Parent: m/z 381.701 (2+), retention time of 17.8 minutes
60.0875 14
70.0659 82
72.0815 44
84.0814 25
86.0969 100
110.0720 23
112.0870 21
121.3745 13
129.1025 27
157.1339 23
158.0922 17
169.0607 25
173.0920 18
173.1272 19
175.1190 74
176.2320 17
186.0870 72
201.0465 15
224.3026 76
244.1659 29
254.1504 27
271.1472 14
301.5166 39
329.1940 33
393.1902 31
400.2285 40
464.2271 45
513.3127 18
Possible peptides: {"ANLAM(ox)AR": 0.98}
Modifications: oxidation on M5 | Molecular formula: C30H55N11O10S | Calculated mass: 761.3854 Da | Explained intensity: 49% | Cleavages seen: 4 of 6 | Protein: Secreted protein (OGH68_14135, A0ABY6I689) | Protein positions: 105-111
Matched peaks:
y1	175.12
y3	393.19
y4	464.23
b2	186.09
y3-CH4SO	329.19
y4-CH4SO	400.23
y5-CH4SO	513.31
b2-NH3	169.06
a2	158.09
L/I immonium	86.10
R-NH3 immonium	112.09

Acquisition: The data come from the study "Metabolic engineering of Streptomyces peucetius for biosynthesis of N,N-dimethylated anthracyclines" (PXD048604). The sample comes from Streptomyces peucetius subsp. caesius. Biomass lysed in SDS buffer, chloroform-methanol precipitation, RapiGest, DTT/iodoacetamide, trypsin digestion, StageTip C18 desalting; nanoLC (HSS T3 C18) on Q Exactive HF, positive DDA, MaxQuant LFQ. The digesting enzyme was trypsin. Run on Q Exactive HF, fragmented with HCD.